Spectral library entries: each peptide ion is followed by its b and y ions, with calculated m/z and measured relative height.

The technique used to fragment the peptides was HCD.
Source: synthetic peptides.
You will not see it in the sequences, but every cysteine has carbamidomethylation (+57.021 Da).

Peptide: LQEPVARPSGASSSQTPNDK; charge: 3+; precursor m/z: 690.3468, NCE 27
147.113; 2.2 <y1> | 242.150; 37.9 <b2> | 371.193; 19.0 <b3> | 438.707; 0.7 <y8++>
473.235; 6.0 <y4> | 574.283; 2.3 <y5> | 638.294; 0.9 <y13++> | 684.349; 3.0 <b14++>
702.342; 0.8 <y6> | 716.345; 1.7 <y14++> | 751.863; 4.0 <y15++> | 789.374; 2.0 <y7>
801.398; 2.3 <y16++> | 849.924; 100.0 <y17++> | 876.406; 1.8 <y8> | 914.445; 77.3 <y18++>
963.438; 1.3 <y9> | 978.474; 2.7 <y19++> | 1275.581; 0.8 <y13>

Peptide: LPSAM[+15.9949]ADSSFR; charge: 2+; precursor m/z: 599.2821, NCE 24
175.119; 3.8 <y1> | 211.144; 9.5 <b2> | 298.176; 3.7 <b3> | 369.213; 4.3 <b4>
409.219; 1.9 <y3> | 415.179; 2.8 <y7++> | 494.214; 4.4 <y9++> | 496.251; 7.2 <y4>
516.249; 2.8 <b5> | 542.740; 100.0 <y10++> | 587.286; 3.3 <b6> | 611.278; 5.0 <y5>
682.315; 7.4 <y6> | 702.313; 3.2 <b7> | 829.351; 7.0 <y7> | 900.388; 4.7 <y8>
987.420; 15.1 <y9> | 1084.473; 2.0 <y10>

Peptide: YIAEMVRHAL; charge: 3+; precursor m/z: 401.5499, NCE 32
132.102; 36.7 <y1> | 203.139; 15.4 <y2> | 277.155; 5.1 <b2> | 340.198; 17.8 <y3>
363.708; 19.0 <y6++> | 428.229; 13.5 <y7++> | 463.747; 36.8 <y8++> | 496.299; 34.4 <y4>
520.289; 4.1 <y9++> | 595.367; 47.9 <y5> | 707.343; 3.1 <b6> | 726.408; 100.0 <y6>
855.451; 48.8 <y7> | 926.488; 42.2 <y8>

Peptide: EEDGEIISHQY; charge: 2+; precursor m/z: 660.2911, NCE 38
182.081; 13.1 <y1> | 259.092; 28.7 <b2> | 310.140; 57.8 <y2> | 324.161; 1.0 <y5++>
374.119; 3.6 <b3> | 431.141; 11.1 <b4> | 447.199; 100.0 <y3> | 534.231; 79.9 <y4>
560.183; 6.2 <b5> | 647.315; 40.2 <y5> | 673.268; 0.7 <b6> | 760.399; 22.4 <y6>
889.441; 3.0 <y7> | 946.463; 5.9 <y8> | 1061.490; 7.1 <y9>

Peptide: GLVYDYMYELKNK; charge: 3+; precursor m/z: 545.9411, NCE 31
147.113; 10.9 <y1> | 171.113; 62.8 <b2> | 261.156; 32.4 <y2> | 270.181; 18.6 <b3>
389.251; 25.0 <y3> | 397.724; 6.1 <y6++> | 463.244; 11.7 <y7++> | 502.335; 31.9 <y4>
544.776; 44.8 <y8++> | 602.289; 53.6 <y9++> | 631.377; 33.1 <y5> | 683.821; 100.0 <y10++>
733.355; 44.7 <y11++> | 794.441; 88.9 <y6> | 925.481; 58.2 <y7> | 1088.544; 41.1 <y8>
1203.571; 49.3 <y9> | 1366.635; 5.3 <y10>